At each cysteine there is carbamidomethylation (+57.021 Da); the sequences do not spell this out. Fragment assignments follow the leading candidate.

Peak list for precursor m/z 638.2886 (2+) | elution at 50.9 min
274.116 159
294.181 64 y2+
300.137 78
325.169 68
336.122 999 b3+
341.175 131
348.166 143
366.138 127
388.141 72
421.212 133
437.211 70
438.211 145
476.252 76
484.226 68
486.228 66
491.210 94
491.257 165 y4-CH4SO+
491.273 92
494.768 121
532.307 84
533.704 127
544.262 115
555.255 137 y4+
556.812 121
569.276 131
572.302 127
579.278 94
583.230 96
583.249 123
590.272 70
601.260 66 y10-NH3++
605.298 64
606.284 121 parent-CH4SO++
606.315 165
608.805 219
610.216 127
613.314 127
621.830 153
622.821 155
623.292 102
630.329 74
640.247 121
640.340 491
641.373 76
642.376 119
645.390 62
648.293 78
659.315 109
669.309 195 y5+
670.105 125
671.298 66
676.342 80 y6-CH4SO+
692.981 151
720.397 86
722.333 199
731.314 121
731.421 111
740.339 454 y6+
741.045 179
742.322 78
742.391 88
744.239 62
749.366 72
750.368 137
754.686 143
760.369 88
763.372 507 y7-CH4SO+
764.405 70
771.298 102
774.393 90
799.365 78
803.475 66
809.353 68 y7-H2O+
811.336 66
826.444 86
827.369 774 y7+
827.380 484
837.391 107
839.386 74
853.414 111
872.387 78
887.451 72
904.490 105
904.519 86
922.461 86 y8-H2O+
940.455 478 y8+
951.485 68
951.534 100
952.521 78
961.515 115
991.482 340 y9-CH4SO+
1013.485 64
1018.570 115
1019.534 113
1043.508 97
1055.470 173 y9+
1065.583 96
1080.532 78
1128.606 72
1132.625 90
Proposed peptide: GYDLSANNM(ox)FK - very high, 99%
PTMs: oxidation on M9
Calculated mass: 1274.5601 Da
Error: +2.0 ppm
Explained intensity: 33%
Cleavages seen: 7 of 10
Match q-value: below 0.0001

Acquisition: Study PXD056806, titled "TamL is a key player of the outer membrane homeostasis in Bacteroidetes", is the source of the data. The sample under study is from Flavobacterium johnsoniae. Recorded for this sample: medium: CYE medium. For digestion, trypsin was used. The instrument in this experiment was timsTOF Pro.